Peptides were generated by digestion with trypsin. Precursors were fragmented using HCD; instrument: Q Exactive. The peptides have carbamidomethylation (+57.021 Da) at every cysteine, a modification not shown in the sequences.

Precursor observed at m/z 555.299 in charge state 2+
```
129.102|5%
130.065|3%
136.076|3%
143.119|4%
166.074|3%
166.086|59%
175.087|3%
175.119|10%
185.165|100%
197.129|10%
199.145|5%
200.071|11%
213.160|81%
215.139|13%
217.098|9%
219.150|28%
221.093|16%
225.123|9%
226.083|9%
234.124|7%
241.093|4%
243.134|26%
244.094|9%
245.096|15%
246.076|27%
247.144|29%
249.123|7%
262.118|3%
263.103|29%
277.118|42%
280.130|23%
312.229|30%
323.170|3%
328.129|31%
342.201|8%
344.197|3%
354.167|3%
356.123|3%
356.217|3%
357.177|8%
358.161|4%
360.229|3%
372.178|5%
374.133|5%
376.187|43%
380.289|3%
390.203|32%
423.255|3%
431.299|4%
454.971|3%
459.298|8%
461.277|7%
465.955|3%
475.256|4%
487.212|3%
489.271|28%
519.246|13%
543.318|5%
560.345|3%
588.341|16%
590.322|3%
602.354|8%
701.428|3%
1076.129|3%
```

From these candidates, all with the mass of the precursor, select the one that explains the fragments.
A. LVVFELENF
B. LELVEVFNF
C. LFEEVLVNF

Answer: A
Matched b and y ions stand at 7 for A, 4 for B and 4 for C.

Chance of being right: 99%
Fragment assignments:
mz,ion
166.09,y1
280.13,y2
213.16,b2
312.23,b3
459.30,b4
588.34,b5
701.43,b6
262.12,y2-H2O
263.10,y2-NH3
185.17,a2
431.30,a4
560.35,a5
354.17,internal ELE-H2O
357.18,internal LEN
372.18,internal ELE
376.19,internal VFE
390.20,internal FEL
475.26,internal VVFE
489.27,internal VFEL
519.25,internal FELE